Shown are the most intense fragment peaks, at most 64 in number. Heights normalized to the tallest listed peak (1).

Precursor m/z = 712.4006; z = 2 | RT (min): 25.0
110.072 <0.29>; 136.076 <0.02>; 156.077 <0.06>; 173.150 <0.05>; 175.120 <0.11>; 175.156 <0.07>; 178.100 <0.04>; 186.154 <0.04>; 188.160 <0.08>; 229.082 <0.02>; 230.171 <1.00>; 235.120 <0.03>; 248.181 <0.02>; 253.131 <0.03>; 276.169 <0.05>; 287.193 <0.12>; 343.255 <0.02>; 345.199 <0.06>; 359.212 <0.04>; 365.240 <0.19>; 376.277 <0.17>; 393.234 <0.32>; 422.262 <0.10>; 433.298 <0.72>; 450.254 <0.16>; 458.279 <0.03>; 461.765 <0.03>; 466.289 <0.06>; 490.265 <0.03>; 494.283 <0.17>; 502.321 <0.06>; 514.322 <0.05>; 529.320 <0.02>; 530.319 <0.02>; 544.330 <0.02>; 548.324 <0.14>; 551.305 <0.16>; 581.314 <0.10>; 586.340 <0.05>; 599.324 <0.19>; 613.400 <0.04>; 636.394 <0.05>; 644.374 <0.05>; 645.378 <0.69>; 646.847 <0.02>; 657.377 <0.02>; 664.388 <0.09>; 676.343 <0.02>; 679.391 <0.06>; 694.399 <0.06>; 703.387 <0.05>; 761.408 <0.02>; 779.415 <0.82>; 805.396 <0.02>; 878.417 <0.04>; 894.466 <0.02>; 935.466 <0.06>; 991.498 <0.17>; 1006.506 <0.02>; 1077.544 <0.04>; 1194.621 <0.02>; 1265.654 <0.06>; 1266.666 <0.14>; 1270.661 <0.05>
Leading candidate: [TMT6plex]-GYTLDPN[Deamidated]GK[TMT6plex] (0.99)
Modified residues: a TMT 6/10/11-plex tag on the N-terminus, deamidation on N7 and a TMT 6/10/11-plex tag on K9 | Intensity explained: 59% | Cleavages seen: 8 of 8 | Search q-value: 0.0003 | Order not shown by the fragments: none
Assignments: {"136.076": "Imm-Y", "230.171": "tag ion", "287.193": "b1", "376.277": "y1", "422.262": "a2", "433.298": "y2", "450.254": "b2", "530.319": "y3-H2O", "548.324": "y3", "551.305": "b3", "636.394": "a4", "645.378": "y4", "664.388": "b4", "703.387": "prec-H2O^2", "761.408": "b5-H2O", "779.415": "b5", "991.498": "b7"}

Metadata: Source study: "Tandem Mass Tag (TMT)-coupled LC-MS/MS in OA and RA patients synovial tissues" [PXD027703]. The sample comes from Homo sapiens. Experimental condition: run type: fraction series; material: synovial tissue; mixed groups: rheumatoid arthritis pools and osteoarthritis pools; extract: high pH reversed-phase peptide fraction. Protein digestion was performed with trypsin. Spectra were acquired by HCD fragmentation; the instrument was Q Exactive.